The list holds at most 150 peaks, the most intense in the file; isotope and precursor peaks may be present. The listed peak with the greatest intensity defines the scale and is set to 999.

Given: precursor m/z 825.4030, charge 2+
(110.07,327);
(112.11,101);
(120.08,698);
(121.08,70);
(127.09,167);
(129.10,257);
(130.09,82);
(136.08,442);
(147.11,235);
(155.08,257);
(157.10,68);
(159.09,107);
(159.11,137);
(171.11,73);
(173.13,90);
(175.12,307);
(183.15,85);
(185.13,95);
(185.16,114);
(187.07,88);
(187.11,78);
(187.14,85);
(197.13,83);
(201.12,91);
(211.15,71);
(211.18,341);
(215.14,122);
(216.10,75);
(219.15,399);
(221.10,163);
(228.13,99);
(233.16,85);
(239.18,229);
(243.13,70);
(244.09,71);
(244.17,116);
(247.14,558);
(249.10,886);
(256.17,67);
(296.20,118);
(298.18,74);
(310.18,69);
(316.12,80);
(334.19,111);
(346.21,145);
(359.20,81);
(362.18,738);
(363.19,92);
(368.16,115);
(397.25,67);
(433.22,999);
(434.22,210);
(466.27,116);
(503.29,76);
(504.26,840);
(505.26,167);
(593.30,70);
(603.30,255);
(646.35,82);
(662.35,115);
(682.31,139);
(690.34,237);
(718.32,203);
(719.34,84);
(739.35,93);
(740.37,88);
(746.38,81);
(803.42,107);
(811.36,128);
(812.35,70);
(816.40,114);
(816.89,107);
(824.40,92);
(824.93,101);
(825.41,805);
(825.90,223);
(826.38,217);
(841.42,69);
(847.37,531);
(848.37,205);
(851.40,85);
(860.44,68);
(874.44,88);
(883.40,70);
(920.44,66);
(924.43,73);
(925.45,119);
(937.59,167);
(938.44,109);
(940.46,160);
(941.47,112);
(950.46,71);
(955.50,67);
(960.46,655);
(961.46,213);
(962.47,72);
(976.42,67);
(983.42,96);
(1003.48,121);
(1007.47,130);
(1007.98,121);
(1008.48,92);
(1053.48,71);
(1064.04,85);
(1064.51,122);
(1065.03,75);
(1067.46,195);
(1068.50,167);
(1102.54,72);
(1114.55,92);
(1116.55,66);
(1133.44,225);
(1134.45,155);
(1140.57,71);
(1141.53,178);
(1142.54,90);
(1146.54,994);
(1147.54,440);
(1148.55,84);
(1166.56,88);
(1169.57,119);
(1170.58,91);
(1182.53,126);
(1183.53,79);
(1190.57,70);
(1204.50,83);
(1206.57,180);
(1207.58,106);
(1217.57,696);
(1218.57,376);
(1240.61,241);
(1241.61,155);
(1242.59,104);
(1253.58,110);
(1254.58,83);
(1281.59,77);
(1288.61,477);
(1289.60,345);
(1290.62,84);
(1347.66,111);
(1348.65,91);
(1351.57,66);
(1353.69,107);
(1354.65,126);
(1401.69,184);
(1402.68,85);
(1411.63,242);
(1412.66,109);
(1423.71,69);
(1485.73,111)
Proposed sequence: (-17.03)-QHLAAWIEDQNWR
Match probability: 0.90
Other possibilities: -
Elemental formula: C75H104N22O21; Calculated monoisotopic mass: 1648.7746 Da; Error: +10.2 ppm; Explained intensity: 44%; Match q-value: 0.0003; Protein match: Signal transducer and activator of transcription (Stat2, Q5XI26); Location: 33-45; Precursor neutral mass: 1648.791 Da
Peak labels:
* 110.07 = imm H
* 159.09 = imm W
* 175.12 = y1
* 185.13 = LA internal
* 215.14 = IE-28 internal
* 216.10 = DQ-28 internal
* 221.10 = a2
* 243.13 = IE internal
* 244.09 = DQ internal
* 249.10 = b2
* 256.17 = LAA internal
* 334.19 = a3
* 362.18 = b3
* 363.19 = b3 M+1
* 433.22 = b4
* 434.22 = b4 M+1
* 504.26 = b5
* 505.26 = b5 M+1
* 603.30 = y4
* 662.35 = a6
* 690.34 = b6
* 718.32 = y5
* 803.42 = b7
* 816.40 = prec-18^2
* 816.89 = prec-18^2 M+1
* 847.37 = y6
* 848.37 = y6 M+1
* 960.46 = y7
* 961.46 = y7 M+1
* 1146.54 = y8
* 1147.54 = y8 M+1
* 1217.57 = y9
* 1218.57 = y9 M+1
* 1288.61 = y10
* 1289.60 = y10 M+1
* 1401.69 = y11
* 1402.68 = y11 M+1

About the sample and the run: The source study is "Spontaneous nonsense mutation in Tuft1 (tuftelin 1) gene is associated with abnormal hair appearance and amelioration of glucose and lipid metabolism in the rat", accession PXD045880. Organism of origin: Rattus norvegicus. Proteins were cut into peptides with trypsin. Setup: Orbitrap Exploris 480, HCD.